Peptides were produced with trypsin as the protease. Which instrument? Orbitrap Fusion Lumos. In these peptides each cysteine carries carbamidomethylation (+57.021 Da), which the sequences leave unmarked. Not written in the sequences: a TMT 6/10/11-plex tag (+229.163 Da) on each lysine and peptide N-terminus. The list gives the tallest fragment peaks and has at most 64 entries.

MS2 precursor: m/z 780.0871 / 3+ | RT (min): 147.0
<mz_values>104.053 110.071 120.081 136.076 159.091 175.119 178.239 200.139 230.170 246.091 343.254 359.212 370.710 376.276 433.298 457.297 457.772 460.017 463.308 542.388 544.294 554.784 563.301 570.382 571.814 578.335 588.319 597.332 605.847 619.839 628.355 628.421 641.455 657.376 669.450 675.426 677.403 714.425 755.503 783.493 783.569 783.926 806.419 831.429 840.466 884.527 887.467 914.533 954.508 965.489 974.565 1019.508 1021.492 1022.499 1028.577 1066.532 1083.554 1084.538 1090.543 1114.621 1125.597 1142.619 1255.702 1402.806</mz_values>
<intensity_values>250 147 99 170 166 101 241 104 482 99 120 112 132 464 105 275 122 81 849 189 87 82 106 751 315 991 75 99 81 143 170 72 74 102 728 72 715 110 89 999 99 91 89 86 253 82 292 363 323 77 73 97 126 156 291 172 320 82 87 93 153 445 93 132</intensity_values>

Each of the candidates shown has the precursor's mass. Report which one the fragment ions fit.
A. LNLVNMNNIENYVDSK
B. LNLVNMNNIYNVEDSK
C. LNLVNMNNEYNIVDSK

Answer: A

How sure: 0.99
Peak labels: [(104.053, "imm M"), (136.076, "imm Y"), (230.170, "tag ion"), (246.091, "internal NM"), (343.254, "b1"), (376.276, "y1"), (457.297, "b2"), (463.308, "y2"), (542.388, "a3"), (570.382, "b3"), (578.335, "y3"), (641.455, "a4"), (669.450, "b4"), (677.403, "y4"), (755.503, "a5"), (783.493, "b5"), (840.466, "y5"), (914.533, "b6"), (954.508, "y6"), (1028.577, "b7"), (1066.532, "y7-NH3"), (1083.554, "y7"), (1114.621, "a8"), (1125.597, "b8-NH3"), (1142.619, "b8"), (1255.702, "b9")]